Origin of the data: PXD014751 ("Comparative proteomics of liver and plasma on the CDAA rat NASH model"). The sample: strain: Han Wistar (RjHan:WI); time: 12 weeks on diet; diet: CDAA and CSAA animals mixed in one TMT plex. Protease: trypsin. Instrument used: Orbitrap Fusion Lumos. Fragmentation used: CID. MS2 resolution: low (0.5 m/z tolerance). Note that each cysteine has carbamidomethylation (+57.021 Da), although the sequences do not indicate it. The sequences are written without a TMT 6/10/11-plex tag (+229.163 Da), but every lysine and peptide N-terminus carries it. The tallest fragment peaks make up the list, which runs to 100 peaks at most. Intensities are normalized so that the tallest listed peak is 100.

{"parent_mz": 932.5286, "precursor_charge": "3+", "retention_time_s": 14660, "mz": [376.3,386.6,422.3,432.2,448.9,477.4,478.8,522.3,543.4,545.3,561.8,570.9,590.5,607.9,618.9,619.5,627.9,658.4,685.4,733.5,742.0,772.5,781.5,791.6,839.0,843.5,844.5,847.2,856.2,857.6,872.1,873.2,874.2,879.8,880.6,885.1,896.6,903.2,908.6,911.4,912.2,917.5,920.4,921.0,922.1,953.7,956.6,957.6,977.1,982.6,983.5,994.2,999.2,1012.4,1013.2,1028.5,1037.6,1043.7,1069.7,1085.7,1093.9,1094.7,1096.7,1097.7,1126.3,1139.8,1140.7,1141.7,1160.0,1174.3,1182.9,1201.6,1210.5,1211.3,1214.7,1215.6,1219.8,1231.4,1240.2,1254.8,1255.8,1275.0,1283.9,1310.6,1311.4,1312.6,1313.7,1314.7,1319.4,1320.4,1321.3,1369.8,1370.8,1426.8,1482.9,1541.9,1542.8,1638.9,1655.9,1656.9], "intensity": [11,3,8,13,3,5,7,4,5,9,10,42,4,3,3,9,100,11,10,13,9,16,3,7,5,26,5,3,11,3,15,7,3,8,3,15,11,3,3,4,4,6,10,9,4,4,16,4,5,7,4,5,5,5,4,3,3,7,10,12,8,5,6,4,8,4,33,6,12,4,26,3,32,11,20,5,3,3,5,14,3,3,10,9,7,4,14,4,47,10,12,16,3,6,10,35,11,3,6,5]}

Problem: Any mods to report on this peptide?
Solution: No, none to report.

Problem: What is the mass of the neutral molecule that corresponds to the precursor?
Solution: 2794.564 Da, obtained as 3 × (m/z − 1.00728).

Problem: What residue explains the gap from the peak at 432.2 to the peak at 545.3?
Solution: The observed gap, 113.1, agrees with the residue mass of leucine or isoleucine (L/I), 113.1.

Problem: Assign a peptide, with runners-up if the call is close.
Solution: SDLLNALEEVIDNPFYKK
Confidence: confident, 99%
Other possibilities: none

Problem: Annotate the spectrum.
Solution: 376.3 is y1+ | 733.5 is y2+ | 896.6 is y3+ | 448.9 is y3++ | 1043.7 is y4+ | 1140.7 is y5+ | 570.9 is y5++ | 1254.8 is y6+ | 627.9 is y6++ | 1369.8 is y7+ | 685.4 is y7++ | 1482.9 is y8+ | 742.0 is y8++ | 791.6 is y9++ | 856.2 is y10++ | 920.4 is y11++ | 977.1 is y12++ | 1069.7 is y14++ | 1126.3 is y15++ | 1182.9 is y16++ | 1240.2 is y17++ | 432.2 is b2+ | 545.3 is b3+ | 658.4 is b4+ | 772.5 is b5+ | 843.5 is b6+ | 422.3 is b6++ | 956.6 is b7+ | 1085.7 is b8+ | 1214.7 is b9+ | 607.9 is b9++ | 1313.7 is b10+ | 1426.8 is b11+ | 1541.9 is b12+ | 1655.9 is b13+ | 1210.5 is b17++ | 1638.9 is b13-NH3+ | 844.5 is b6+ iso1 | 957.6 is b7+ iso1 | 1141.7 is y5+ iso1 | 1215.6 is b9+ iso1 | 1255.8 is y6+ iso1 | 1314.7 is b10+ iso1 | 1370.8 is y7+ iso1 | 1542.8 is b12+ iso1 | 1656.9 is b13+ iso1